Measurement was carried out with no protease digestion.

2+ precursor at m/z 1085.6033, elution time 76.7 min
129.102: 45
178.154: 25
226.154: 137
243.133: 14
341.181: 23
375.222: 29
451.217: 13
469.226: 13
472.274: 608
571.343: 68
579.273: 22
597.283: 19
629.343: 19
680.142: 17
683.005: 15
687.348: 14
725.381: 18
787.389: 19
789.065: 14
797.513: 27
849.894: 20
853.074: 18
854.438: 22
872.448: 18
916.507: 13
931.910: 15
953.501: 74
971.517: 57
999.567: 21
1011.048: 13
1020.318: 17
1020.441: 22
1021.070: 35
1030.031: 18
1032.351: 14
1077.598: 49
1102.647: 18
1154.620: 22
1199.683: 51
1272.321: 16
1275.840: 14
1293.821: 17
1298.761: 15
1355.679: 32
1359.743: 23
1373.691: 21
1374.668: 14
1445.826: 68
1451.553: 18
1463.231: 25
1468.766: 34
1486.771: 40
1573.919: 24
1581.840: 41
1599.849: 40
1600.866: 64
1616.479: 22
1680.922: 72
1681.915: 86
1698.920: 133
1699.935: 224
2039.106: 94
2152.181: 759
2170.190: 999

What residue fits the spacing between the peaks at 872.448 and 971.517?
Delta = 99.069; match: valine (V) (residue mass 99.068).

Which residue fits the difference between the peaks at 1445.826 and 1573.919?
The residue mass of lysine (K) is 128.095, which matches the gap of 128.093.

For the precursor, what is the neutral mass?
Neutral mass = 2 × (m/z − 1.00728) = 2169.192 Da.

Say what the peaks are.
mz,ion
375.222,y3 +KDL
472.274,y4 +P
571.343,y5 +V
797.513,y7 +LL
999.567,y9 +SD
1199.683,y11 +SI
1298.761,y12 +V
1445.826,y13 +F
1573.919,y14 +K
1021.070,y18^2
469.226,b4
597.283,b5 +Q
725.381,b6 +K
872.448,b7 +F
971.517,b8 +V
1373.691,b12
687.348,b12^2
1486.771,b13 +L
1599.849,b14 +L
1698.920,b15 +V
2039.106,b18 +PKD
451.217,b4-H2O
579.273,b5-H2O
854.438,b7-H2O
953.501,b8-H2O
1355.679,b12-H2O
1468.766,b13-H2O
1581.840,b14-H2O
1680.922,b15-H2O
1011.048,b18-H2O^2
2170.190,precursor
226.154,internal PK
243.133,internal IE
341.181,internal PKD
1681.915,b15-H2O iso1
1699.935,b15 iso1

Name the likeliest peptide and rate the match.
{"EPIEQKFVSISDLLVPKDL": "firm"}